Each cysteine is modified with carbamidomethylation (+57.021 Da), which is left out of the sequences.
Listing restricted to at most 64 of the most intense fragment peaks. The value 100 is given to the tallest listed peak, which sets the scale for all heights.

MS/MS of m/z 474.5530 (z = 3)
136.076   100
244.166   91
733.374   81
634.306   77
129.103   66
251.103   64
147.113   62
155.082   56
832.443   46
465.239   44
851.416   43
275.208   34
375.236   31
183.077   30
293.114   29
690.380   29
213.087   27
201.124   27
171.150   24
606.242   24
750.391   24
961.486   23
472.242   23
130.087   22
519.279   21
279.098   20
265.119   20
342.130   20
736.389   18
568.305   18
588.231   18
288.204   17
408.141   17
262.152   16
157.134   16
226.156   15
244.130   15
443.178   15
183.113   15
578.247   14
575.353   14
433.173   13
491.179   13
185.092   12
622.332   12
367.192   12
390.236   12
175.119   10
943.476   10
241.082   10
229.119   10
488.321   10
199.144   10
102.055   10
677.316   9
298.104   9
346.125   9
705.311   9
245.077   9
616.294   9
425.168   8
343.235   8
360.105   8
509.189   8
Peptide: [Glu->pyro-Glu]-EADYEVVDEDKK, probability 99%
Formula: C61H92N14O25; Cleavages seen: 10 of 11; Measured neutral mass: 1420.637 Da; Residues the ladder does not order: E1-A2
Peaks accounted for: 147.113 -> y1 | 275.208 -> y2 | 390.236 -> y3 | 519.279 -> y4 | 634.306 -> y5 | 733.374 -> y6 | 367.192 -> y6++ | 832.443 -> y7 | 961.486 -> y8 | 183.077 -> b2 | 298.104 -> b3 | 129.103 -> y1-H2O | 130.087 -> y1-NH3 | 616.294 -> y5-H2O | 943.476 -> y8-H2O | 472.242 -> y8-H2O++ | 155.082 -> a2 | 360.105 -> int. DED | 408.141 -> int. DYE | 102.055 -> imm E | 136.076 -> imm Y

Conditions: The sample derives from Borreliella burgdorferi.